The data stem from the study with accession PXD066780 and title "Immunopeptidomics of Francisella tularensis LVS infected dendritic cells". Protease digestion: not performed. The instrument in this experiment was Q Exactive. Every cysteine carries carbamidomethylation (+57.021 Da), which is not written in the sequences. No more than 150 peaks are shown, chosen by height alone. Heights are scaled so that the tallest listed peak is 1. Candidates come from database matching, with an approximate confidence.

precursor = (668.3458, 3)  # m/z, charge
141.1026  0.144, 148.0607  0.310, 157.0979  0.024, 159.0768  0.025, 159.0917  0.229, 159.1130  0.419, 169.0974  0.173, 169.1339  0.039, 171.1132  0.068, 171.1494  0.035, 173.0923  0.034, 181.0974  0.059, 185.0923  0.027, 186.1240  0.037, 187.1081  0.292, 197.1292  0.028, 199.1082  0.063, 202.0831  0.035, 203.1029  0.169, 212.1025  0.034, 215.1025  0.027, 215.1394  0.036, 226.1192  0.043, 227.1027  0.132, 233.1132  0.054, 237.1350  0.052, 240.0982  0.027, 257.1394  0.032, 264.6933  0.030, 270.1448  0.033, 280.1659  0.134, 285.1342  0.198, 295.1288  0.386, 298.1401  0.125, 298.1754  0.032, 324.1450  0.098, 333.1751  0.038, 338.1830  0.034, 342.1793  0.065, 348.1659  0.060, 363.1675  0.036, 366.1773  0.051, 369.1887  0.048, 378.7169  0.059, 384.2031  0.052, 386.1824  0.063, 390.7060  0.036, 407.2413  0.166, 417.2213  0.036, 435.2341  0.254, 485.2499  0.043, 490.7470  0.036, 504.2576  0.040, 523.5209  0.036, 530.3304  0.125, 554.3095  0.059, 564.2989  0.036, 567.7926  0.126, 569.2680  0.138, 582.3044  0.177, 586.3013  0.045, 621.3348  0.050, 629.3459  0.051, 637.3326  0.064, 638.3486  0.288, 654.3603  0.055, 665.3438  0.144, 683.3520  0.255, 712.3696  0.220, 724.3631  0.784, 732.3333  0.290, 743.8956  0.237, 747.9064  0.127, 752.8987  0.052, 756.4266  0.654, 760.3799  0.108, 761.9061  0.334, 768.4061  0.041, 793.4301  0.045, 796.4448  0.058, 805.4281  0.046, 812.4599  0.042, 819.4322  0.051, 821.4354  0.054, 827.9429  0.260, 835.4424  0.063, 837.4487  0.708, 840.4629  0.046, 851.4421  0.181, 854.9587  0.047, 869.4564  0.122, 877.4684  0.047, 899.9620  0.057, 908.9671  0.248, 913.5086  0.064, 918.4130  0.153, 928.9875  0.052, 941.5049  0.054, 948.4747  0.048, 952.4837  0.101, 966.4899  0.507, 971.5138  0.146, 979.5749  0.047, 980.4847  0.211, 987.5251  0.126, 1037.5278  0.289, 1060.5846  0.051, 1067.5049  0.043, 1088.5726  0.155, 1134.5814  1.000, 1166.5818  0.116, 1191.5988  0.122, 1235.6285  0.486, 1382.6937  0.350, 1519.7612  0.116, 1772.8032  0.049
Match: VSPTVHFTPAEISRSVFE
Chance of being right: 0.99
Modified residues: none
Calculated monoisotopic mass: 2002.0160 Da
Precursor error: -0.2 ppm
Share of listed intensity explained: 57%
Bonds covered: 14 of 17
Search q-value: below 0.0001
Neutral mass: 2002.016 Da
Residues the ladder does not order: P3-V5, P9-A10
What each peak is:
148.0607	y1
157.0979	int. SP-CO
159.1130	a2
169.0974	b2-H2O
171.1132	int. PT-CO
181.0974	int. PT-H2O
185.0923	int. SP
187.1081	b2
199.1082	int. PT
237.1350	int. VH
257.1394	int. HF-CO
270.1448	int. TPA
280.1659	int. PTV-H2O
285.1342	int. HF
295.1288	y2
298.1401	int. PAE
298.1754	int. PTV
338.1830	int. TVH
384.2031	int. VHF
386.1824	int. HFT
435.2341	b8^2
485.2499	int. TVHF
567.7926	y10^2
582.3044	int. PTVHF
621.3348	b6
637.3326	y5
654.3603	int. PAEISR
683.3520	int. PTVHFT
724.3631	y6
752.8987	b14-H2O^2
760.3799	y13^2
761.9061	b14^2
768.4061	b7
805.4281	b15^2
819.4322	y7-H2O
837.4487	y7
851.4421	b8-H2O
854.9587	b16^2
869.4564	b8
899.9620	y16-H2O^2
908.9671	y16^2
948.4747	y8-H2O
952.4837	y17^2
1037.5278	b10
1134.5814	y10
1166.5818	b11
1235.6285	y11
1382.6937	y12
1519.7612	y13